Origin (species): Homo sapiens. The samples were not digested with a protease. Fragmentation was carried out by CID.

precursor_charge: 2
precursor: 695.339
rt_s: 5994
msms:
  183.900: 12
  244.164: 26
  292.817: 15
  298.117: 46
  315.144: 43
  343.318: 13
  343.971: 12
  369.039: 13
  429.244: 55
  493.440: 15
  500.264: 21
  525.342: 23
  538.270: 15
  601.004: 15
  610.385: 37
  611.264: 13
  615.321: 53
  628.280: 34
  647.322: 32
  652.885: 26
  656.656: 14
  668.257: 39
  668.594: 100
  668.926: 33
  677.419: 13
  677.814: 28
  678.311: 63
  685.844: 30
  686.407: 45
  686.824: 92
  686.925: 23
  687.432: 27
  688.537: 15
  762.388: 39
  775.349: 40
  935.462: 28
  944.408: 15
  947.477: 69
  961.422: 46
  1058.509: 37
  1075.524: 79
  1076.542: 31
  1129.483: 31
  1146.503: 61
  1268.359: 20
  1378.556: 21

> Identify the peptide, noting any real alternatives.
WQQGQFWGQKP
Assignment confidence: high

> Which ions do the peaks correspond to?
y2 244.164, b2-NH3 298.117, b2 315.144, y4 429.244, y9++ 538.270, y5 615.321, b5 628.280, prec-NH3++ 686.824, y6 762.388, b6 775.349, b7-NH3 944.408, y8 947.477, b7 961.422, y9-NH3 1058.509, y9 1075.524, b9-NH3 1129.483, b9 1146.503

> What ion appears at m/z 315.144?
The ion observed at m/z 315.144 is b2. It represents the first 2 residues (WQ), charge 1+.

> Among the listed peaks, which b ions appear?
b2, b5, b6, b7 and b9.

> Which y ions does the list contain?
y2, y4, y5, y6, y8 and y9.

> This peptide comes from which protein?
Heterogeneous nuclear ribonucleoprotein U (HNRNPU, Q00839), residues 805 to 815.